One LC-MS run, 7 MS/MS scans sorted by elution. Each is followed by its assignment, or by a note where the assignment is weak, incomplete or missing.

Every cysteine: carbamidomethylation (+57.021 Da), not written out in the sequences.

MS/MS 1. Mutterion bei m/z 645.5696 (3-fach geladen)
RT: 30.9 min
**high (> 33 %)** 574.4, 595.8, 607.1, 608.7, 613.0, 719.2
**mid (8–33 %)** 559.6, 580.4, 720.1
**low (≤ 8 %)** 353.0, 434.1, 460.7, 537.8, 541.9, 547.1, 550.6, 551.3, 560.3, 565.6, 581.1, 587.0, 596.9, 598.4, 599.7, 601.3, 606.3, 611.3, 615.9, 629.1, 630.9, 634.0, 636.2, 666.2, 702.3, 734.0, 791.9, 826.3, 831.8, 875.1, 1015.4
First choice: GQS[Phospho]PRIS[Phospho]ETS[Phospho]AM[Oxidation]CVR (prob. 50%); or GQS[Phospho]PRIS[Phospho]ET[Phospho]SAM[Oxidation]CVR (prob. 30%); or GQS[Phospho]PRISET[Phospho]S[Phospho]AM[Oxidation]CVR (prob. 10%)
Same sequence; the site is what is uncertain.
Protein: Synaptonemal complex protein 2 (Sycp2, Q9CUU3) | Species: Mus musculus
Fragment matches under the best match:
  434.1 y(3)+
  581.1 y(4)+
  460.7 y(7)++
  608.7 y(9)++
  791.9 y(12)++
  353.0 b(3)+
  606.3 b(5)+
  719.2 b(6)+
  1015.4 b(8)+
  559.6 y(9)-H3PO4++
  826.3 y(13)-H3PO4++
  613.0 parent-H3PO4+++
  720.1 b(6)+ 13C

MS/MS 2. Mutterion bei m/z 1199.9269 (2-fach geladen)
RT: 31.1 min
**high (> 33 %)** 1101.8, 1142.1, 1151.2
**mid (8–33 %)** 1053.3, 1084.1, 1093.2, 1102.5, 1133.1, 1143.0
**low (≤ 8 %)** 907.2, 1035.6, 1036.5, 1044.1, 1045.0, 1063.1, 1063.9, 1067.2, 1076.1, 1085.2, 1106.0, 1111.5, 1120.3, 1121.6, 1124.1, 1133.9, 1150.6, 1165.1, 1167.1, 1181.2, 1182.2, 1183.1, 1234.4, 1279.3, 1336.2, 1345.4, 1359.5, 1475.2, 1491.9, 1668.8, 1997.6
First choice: TEARS[Phospho]S[Phospho]DEENGPPSS[Phospho]PDLDR (prob. 30%); or T[Phospho]EARS[Phospho]SDEENGPPSS[Phospho]PDLDR (prob. 20%); or T[Phospho]EARSS[Phospho]DEENGPPSS[Phospho]PDLDR (prob. 15%); or TEARS[Phospho]S[Phospho]DEENGPPS[Phospho]SPDLDR (prob. 5%)
Same sequence; the site is what is uncertain.
Fragment matches under the best match:
  1120.3 y(10)+
  1234.4 y(11)+
  907.2 b(7)+
  1165.1 b(9)+
  1279.3 b(10)+
  1336.2 b(11)+
  1102.5 y(10)-H2O+
  1345.4 y(12)-H2O+
  1067.2 b(9)-H3PO4+
  1181.2 b(10)-H3PO4+
  1151.2 parent-H3PO4++

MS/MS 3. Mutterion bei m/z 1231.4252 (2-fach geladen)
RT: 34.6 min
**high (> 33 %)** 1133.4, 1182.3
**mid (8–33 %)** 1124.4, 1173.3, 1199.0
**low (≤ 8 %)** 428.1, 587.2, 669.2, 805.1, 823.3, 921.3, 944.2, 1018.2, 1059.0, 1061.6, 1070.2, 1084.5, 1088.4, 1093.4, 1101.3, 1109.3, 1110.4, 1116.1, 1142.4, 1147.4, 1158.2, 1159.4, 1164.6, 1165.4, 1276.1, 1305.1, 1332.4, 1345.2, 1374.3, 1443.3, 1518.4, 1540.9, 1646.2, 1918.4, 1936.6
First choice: SGS[Phospho]EDEMKDADES[Phospho]PGS[Phospho]GDAPLK (prob. 85%)
Molecular formula: C88H143N24O50P3S | Precursor mass error: +1.6 ppm | Protein: Calmegin (Clgn, P52194) | Species: Mus musculus
Fragment matches:
  428.1 y(4)+
  921.3 y(9)+
  1088.4 y(10)+
  1332.4 y(12)+
  1518.4 y(14)+
  1159.4 y(20)++
  944.2 b(8)+
  1374.3 b(12)+
  1158.2 b(21)++
  669.2 y(7)-H3PO4+
  823.3 y(9)-H3PO4+
  587.2 b(6)-H3PO4+
  1147.4 b(11)-H3PO4+
  1443.3 b(13)-H3PO4+
  1936.6 b(18)-H3PO4+
  1109.3 b(21)-H3PO4++
  1182.3 parent-H3PO4++

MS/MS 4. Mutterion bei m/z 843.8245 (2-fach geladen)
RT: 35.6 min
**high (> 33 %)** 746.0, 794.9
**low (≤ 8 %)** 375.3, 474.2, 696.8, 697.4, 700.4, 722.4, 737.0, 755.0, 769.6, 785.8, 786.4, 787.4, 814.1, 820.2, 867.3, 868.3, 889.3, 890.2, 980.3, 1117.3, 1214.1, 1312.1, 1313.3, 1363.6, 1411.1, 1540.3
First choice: RS[Phospho]SS[Phospho]ELS[Phospho]PEVVEK (prob. 45%); or RS[Phospho]S[Phospho]SELS[Phospho]PEVVEK (prob. 45%)
Same sequence; the site is what is uncertain.
Protein: Serine/arginine repetitive matrix protein 2 (Srrm2, Q8BTI8) | Species: Mus musculus
Fragment matches under the best match:
  375.3 y(3)+
  474.2 y(4)+
  700.4 y(6)+
  867.3 y(7)+
  820.2 b(6)+
  1312.1 b(10)+
  1540.3 b(12)+
  722.4 b(6)-H3PO4+
  889.3 b(7)-H3PO4+
  794.9 parent-H3PO4++
  868.3 y(7)+ 13C
  890.2 b(7)-H3PO4+ 13C

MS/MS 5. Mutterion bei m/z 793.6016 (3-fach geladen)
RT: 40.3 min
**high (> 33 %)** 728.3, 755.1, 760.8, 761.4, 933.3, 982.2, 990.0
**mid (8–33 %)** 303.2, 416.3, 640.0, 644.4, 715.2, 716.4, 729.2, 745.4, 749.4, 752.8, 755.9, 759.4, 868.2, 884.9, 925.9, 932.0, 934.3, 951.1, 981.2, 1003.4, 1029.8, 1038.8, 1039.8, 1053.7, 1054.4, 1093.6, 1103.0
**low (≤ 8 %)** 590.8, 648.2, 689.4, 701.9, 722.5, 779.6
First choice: RTS[Phospho]S[Phospho]DDES[Phospho]EEDEDDLLQR (prob. 45%); or RT[Phospho]S[Phospho]SDDES[Phospho]EEDEDDLLQR (prob. 25%); or RT[Phospho]SS[Phospho]DDES[Phospho]EEDEDDLLQR (prob. 25%)
Same sequence; the site is what is uncertain.
Protein: U3 small nucleolar RNA-associated protein 18 homolog (Utp18, Q5SSI6) | Species: Mus musculus
Fragment matches under the best match:
  303.2 y(2)+
  416.3 y(3)+
  644.4 y(5)+
  759.4 y(6)+
  1003.4 y(8)+
  715.2 y(11)++
  779.6 y(12)++
  951.1 b(7)+
  868.2 b(13)++
  925.9 b(14)++
  982.2 b(15)++
  1038.8 b(16)++
  1103.0 b(17)++
  640.0 b(10)-H3PO4++
  933.3 b(15)-H3PO4++
  990.0 b(16)-H3PO4++
  1029.8 b(16)-H2O++
  1053.7 b(17)-H3PO4++
  761.4 parent-H3PO4+++

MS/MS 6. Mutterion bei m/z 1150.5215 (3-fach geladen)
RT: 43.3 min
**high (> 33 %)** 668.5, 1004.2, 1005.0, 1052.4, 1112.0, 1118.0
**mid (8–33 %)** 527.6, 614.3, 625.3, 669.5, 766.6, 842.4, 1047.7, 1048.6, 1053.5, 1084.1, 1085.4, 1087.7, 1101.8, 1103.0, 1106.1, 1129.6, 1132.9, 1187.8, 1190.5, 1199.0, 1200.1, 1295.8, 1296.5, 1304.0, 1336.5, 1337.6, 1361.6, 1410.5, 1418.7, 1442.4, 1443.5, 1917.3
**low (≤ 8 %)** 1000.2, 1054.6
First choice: AQSTNQTQTDSLS[Phospho]PS[Phospho]PNPVSPVPLNNPTSGPR via the M+1 peak (prob. 20%); or AQSTNQTQTDS[Phospho]LSPS[Phospho]PNPVSPVPLNNPTSGPR via the M+1 peak (prob. 20%); or AQS[Phospho]TNQTQTDSLSPS[Phospho]PNPVSPVPLNNPTSGPR via the M+1 peak (prob. 10%); or AQSTNQTQT[Phospho]DSLSPS[Phospho]PNPVSPVPLNNPTSGPR via the M+1 peak (prob. 10%)
Same sequence; the site is what is uncertain.
Fragment matches under the best match:
  614.3 y(6)+
  842.4 y(8)+
  1052.4 y(10)+
  625.3 y(12)++
  668.5 y(13)++
  766.6 y(15)++
  1004.2 y(19)++
  1087.7 y(20)++
  1187.8 y(22)++
  1295.8 y(24)++
  1410.5 y(26)++
  1442.4 b(13)+
  1304.0 b(24)++
  1048.6 b(19)-H2O++
  1199.0 b(22)++ or b(23)-H3PO4++
  1118.0 parent-H3PO4+++
  1053.5 y(10)+ 13C
  1443.5 b(13)+ 13C

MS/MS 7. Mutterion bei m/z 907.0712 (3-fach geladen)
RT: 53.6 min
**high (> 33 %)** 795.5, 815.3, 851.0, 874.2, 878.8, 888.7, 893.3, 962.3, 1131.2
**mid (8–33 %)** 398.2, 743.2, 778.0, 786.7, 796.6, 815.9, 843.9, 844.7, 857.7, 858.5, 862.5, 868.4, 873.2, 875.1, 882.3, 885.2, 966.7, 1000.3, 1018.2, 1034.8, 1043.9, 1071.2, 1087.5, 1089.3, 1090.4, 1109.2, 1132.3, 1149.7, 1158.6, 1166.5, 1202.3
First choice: VDTAASSSWLAGSCS[Phospho]PVS[Phospho]PPVVDLR via the M+1 peak (prob. 75%); or VDTAASSSWLAGS[Phospho]CS[Phospho]PVSPPVVDLR via the M+1 peak (prob. 15%); or VDTAASSSWLAGS[Phospho]CSPVS[Phospho]PPVVDLR via the M+1 peak (prob. 10%)
Same sequence; the site is what is uncertain.
Protein: Inhibitor of Bruton tyrosine kinase (Ibtk, Q6ZPR6) | Species: Mus musculus
Fragment matches under the best match:
  795.5 y(7)+
  398.2 y(7)++
  962.3 y(8)+
  743.2 y(12)++
  786.7 y(13)++
  815.3 y(14)++
  851.0 y(15)++
  1043.9 y(18)++
  1087.5 y(19)++
  1131.2 y(20)++
  1166.5 y(21)++
  1202.3 y(22)++
  1018.2 b(10)+
  1089.3 b(11)+
  878.8 b(17)++
  1000.3 y(17)++ or b(10)-H2O+
  1109.2 b(21)++ or b(22)-H3PO4++
  1158.6 y(10)+ or b(22)++
  874.2 parent-H3PO4+++
  796.6 y(7)+ 13C
  1090.4 b(11)+ 13C

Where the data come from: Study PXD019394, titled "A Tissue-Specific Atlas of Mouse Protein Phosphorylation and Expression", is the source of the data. organism=Mus musculus. Recorded for this sample: run type: fraction series; material: testis; extract: phosphopeptides, SCX-IMAC enrichment; fraction: 2. Enzyme used for proteolysis: trypsin. Recorded with CID fragmentation (instrument: LTQ Orbitrap). Fragment m/z values are accurate only to about 0.5.